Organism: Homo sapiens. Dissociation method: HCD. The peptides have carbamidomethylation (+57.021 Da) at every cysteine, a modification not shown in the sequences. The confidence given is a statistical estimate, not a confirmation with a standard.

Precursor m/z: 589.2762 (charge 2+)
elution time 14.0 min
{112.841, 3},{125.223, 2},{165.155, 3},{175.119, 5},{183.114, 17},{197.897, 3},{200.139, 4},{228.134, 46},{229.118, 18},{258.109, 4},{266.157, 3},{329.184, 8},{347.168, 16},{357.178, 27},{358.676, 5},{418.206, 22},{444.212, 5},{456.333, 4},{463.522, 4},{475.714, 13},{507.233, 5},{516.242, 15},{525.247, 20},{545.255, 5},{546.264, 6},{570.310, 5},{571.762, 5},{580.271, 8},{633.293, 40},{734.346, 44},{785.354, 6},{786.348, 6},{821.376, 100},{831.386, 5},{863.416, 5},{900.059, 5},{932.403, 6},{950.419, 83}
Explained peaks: 175.119 is y1+ +R, 347.168 is y3+ +GD, 418.206 is y4+ +A, 546.264 is y5+ +Q, 633.293 is y6+ +S, 734.346 is y7+ +T, 821.376 is y8+ +S, 950.419 is y9+ +E, 475.714 is y9++, 525.247 is y10++ +V, 228.134 is b3+ +GAV, 357.178 is b4+ +E, 444.212 is b5+ +S, 545.255 is b6+ +T, 831.386 is b9+ +SQA, 932.403 is y9-H2O+, 516.242 is y10-H2O++, 200.139 is a3+, 329.184 is a4+, 580.271 is prec-H2O++, 229.118 is internal VE
Likeliest peptide: GAVESTSQAGDR (confident)
Elemental formula: C45H76N16O21
Precursor error: +0.6 ppm
Explained intensity: 86%
Bonds covered: 9 of 11
Taxon: Homo sapiens
Order taken from the database: G1-A2, G10-D11